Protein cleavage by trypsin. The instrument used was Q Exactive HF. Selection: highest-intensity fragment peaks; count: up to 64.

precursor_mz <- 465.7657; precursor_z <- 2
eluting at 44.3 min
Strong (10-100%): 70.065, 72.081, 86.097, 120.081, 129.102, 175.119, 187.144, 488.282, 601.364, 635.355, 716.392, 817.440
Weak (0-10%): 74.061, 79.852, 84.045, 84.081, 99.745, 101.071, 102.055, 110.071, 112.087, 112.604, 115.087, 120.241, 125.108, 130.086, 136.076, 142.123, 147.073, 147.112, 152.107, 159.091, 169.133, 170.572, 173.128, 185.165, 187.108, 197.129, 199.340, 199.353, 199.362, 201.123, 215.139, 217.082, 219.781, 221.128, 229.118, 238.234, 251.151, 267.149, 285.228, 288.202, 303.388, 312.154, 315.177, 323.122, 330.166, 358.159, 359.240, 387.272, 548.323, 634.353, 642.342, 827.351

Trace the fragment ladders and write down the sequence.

The precursor, m/z 465.7657 with charge state 2+, has neutral mass 929.517 Da.

Start at 19.018 (water plus a proton) and follow the y series from the C-terminus:
y1 175.119: +156.101 = R
y2 288.202: +113.083 = L/I
y3 359.240: +71.038 = A
y4 488.282: +129.042 = E
y5 601.364: +113.082 = L/I
y6 716.392: +115.028 = D
y7 817.440: +101.048 = T
MH+ - last y ion: 113.08 = L/I

The b ladder begins at 1.007 (a proton) and is read from the N-terminus:
b2 215.139: +214.132 = a gap that fits L/I + T (order open)
b3 330.166: +115.027 = D

The matching peptide is LTDLEALR; 929.518 Da is its calculated mass. Telling L from I takes more than these masses.

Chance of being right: 99%
Fragment assignments:
| m/z | ion |
|---|---|
| 74.061 | immonium T |
| 84.045 | immonium E-18 |
| 86.097 | immonium L/I |
| 102.055 | immonium E |
| 112.087 | immonium R-17 |
| 175.119 | y_1 |
| 187.144 | a_2 |
| 197.129 | b_2-18 |
| 201.123 | int DL-28 |
| 215.139 | b_2 |
| 217.082 | int TD |
| 229.118 | int DL |
| 288.202 | y_2 |
| 312.154 | b_3-18 |
| 330.166 | b_3 |
| 358.159 | int DLE |
| 359.240 | y_3 |
| 488.282 | y_4 |
| 601.364 | y_5 |
| 716.392 | y_6 |
| 817.440 | y_7 |